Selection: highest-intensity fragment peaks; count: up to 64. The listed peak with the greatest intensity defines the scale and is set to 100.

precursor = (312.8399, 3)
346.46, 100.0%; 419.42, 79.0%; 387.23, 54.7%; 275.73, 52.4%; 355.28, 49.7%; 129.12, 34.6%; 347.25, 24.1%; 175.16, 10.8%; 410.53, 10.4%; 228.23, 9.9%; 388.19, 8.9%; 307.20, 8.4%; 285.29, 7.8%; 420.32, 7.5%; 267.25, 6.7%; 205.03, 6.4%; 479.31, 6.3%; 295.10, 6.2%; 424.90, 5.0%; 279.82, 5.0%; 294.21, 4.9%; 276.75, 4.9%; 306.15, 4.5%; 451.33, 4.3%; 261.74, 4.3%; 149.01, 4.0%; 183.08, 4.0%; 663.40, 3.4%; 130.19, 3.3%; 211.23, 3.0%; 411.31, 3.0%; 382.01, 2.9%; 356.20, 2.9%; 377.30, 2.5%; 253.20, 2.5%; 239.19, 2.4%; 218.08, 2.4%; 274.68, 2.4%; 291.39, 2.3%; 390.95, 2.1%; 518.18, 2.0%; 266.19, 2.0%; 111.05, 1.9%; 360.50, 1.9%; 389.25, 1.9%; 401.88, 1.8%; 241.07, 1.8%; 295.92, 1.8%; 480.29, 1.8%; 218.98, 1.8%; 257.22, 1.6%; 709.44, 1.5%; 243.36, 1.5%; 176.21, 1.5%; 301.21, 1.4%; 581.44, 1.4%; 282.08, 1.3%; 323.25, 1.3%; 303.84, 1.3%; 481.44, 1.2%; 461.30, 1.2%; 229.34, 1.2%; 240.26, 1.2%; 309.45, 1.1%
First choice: VKQH[Carbamidomethyl]PDR, likely, 75%
Precursor neutral mass: 935.498 Da
Peak assignments:
175.16 y1
228.23 b2
275.73 b4++
291.39 y4++
307.20 prec-H2O+++
355.28 y5++
387.23 y3
388.19 y3 isotope
410.53 y6-H2O++
419.42 y6++

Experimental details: Origin (species): Mycobacterium tuberculosis variant bovis BCG. The proteomes of membrane vesicles (extracellular vesicles) from Mycobacterium bovis BCG were compared between two culture conditions: static culture in Sauton's medium, used for vaccine production, and planktonic culture in Mueller-Hinton II broth. Two samples came from each condition. Experimental condition: strain: BCG; material: membrane vesicles; extract: SDS-PAGE in-gel tryptic digest. The digestion used trypsin. Run on LTQ Orbitrap Velos Pro. MS2 resolution: low (0.5 m/z tolerance).